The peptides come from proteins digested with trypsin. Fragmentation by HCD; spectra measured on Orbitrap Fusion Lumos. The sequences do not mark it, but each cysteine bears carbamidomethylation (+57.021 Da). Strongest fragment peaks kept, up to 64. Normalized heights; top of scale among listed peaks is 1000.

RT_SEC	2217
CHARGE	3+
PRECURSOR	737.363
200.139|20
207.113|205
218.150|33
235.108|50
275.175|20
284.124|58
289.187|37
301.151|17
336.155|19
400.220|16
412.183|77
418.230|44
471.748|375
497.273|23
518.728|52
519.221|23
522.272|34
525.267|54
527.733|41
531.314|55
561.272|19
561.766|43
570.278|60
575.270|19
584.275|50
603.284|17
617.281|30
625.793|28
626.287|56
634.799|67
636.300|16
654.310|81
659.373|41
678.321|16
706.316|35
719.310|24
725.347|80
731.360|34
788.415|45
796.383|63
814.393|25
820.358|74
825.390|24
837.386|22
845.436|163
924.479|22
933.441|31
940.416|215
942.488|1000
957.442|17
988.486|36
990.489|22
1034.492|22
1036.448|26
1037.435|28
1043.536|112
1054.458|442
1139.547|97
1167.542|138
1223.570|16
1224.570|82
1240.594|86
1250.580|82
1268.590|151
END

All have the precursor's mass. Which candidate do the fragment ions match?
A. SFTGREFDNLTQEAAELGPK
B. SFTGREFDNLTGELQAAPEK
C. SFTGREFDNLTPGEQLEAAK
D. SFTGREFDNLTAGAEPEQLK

C

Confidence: secure, 99%
Fragment annotation:
  200.139 y(2)-H2O+
  207.113 a(2)+
  218.150 y(2)+
  235.108 b(2)+
  284.124 PGE internal
  289.187 y(3)+
  336.155 b(3)+
  400.220 y(4)-H2O+
  412.183 PGEQ internal
  418.230 y(4)+
  471.748 y(9)++
  518.728 b(9)-H2O++
  519.221 b(9)-NH3++
  522.272 y(10)++
  525.267 PGEQL internal
  527.733 b(9)++
  531.314 y(5)+
  575.270 b(10)-H2O++
  584.275 b(10)++
  625.793 b(11)-H2O++
  626.287 b(11)-NH3++
  634.799 b(11)++
  654.310 PGEQLE internal
  659.373 y(6)+
  678.321 b(6)+
  731.360 precursor-H2O+++
  788.415 y(7)+
  825.390 b(7)+
  845.436 y(8)+
  924.479 y(9)-H2O+
  940.416 b(8)+
  942.488 y(9)+
  988.486 y(18)++
  1036.448 b(9)-H2O+
  1037.435 b(9)-NH3+
  1043.536 y(10)+
  1054.458 b(9)+
  1139.547 a(10)+
  1167.542 b(10)+
  1240.594 a(11)+
  1250.580 b(11)-H2O+
  1268.590 b(11)+